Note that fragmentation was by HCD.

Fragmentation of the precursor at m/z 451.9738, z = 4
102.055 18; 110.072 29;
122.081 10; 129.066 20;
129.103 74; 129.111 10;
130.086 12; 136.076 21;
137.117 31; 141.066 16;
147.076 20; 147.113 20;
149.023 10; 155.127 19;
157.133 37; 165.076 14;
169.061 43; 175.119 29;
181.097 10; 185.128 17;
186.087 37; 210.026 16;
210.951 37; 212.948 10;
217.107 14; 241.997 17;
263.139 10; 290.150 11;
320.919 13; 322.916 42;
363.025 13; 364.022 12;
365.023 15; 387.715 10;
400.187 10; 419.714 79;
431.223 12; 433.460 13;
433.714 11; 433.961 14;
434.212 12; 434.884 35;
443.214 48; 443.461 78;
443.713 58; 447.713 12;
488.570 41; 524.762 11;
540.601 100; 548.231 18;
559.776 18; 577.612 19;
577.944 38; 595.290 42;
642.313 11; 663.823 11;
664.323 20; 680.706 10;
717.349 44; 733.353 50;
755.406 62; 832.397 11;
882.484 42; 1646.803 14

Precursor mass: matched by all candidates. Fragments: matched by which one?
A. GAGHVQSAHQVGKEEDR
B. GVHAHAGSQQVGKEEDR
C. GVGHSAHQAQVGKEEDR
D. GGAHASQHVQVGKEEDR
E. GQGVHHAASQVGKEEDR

Option E. Series b and y, matched ions: 7 for A, 5 for B, 4 for C, 6 for D and 10 for E.

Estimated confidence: 0.99
Peak identities:
Imm-E: 102.055
Imm-H: 110.072
b2-NH3: 169.061
y1: 175.119
b2: 186.087
y2: 290.150
parent-NH3 4+: 447.713
y13 3+: 488.570
y15 3+: 540.601
y4: 548.231
y10 2+: 559.776
y11 2+: 595.290
y12 2+: 663.823
y6: 733.353